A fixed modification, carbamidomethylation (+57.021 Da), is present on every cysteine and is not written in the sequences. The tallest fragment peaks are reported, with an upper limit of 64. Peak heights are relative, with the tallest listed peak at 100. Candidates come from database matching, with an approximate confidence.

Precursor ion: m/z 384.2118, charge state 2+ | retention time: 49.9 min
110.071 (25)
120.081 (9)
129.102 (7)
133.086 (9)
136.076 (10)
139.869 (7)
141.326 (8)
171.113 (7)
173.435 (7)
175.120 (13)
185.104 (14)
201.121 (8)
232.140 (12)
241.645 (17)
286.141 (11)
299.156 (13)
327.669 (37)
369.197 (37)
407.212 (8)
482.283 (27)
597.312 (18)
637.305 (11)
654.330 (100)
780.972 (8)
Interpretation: IGDIHGR, very strong, 99%
PTMs: none | Monoisotopic mass: 766.4086 Da | Precursor mass error: +0.6 ppm | Intensity explained: 77% | Cleavages seen: 6 of 6 | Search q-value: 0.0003 | Measured neutral mass: 766.409 Da | Residues the ladder does not order: none
Explained peaks:
110.07 → imm. H
171.11 → b2
175.12 → y1
232.14 → y2
241.65 → y4^2
286.14 → b3
299.16 → y5^2
327.67 → y6^2
369.20 → y3
482.28 → y4
597.31 → y5
637.31 → y6-NH3
654.33 → y6

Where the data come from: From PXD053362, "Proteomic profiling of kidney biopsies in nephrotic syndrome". Sample species: Homo sapiens. Recorded for this sample: material: laser-microdissected kidney biopsy tissue (FFPE); clinical group: idiopathic nephrotic syndrome. Protease for the digest: trypsin. Which instrument and fragmentation? Orbitrap Exploris 480 and HCD.